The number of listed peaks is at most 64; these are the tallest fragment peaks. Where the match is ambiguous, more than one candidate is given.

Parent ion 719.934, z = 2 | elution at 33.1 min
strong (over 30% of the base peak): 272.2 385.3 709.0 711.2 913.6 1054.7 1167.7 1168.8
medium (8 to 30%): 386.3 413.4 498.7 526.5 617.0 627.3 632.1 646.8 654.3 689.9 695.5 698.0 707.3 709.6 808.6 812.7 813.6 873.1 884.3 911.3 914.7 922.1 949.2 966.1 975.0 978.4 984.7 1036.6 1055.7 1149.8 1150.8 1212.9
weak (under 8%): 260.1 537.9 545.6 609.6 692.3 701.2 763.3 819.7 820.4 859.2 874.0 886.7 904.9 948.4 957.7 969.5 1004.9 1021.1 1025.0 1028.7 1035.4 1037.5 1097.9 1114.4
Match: ILDIATGTGVLIPR (0.99)
Theoretical neutral mass: 1437.8555 Da; Explained intensity: 57%; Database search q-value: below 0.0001; Observed mass: 1437.853 Da
Fragment ions:
272.2 y2
385.3 y3
812.7 y8
913.6 y9
984.7 y10
1097.9 y11
526.5 b5
627.3 b6
1054.7 b11
1167.7 b12
609.6 b6-H2O
1036.6 b11-H2O
1149.8 b12-H2O
711.2 precursor-H2O^2
386.3 y3 13C
914.7 y9 13C
1037.5 b11-H2O 13C
1055.7 b11 13C
1150.8 b12-H2O 13C
1168.8 b12 13C

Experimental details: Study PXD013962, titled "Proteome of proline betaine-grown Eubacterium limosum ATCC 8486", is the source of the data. Sample: Eubacterium limosum. Anaerobic cultures harvested at OD600 0.45; cryogrinding, RIPA and urea/thiourea lysis, TCA precipitation, trypsin digestion; 2D LC (high-pH C18, 8 fractions, then low-pH C18) on Orbitrap Fusion with CID/ETD ion-trap MS2. Recorded for this sample: strain: ATCC 8486; material: cells; medium: defined medium with 50 mM proline betaine; treatment: growth substrate proline betaine. The peptides come from proteins digested with trypsin. For these measurements the instrument was Orbitrap Fusion. Low-resolution MS/MS; allow 0.5 m/z on fragment masses.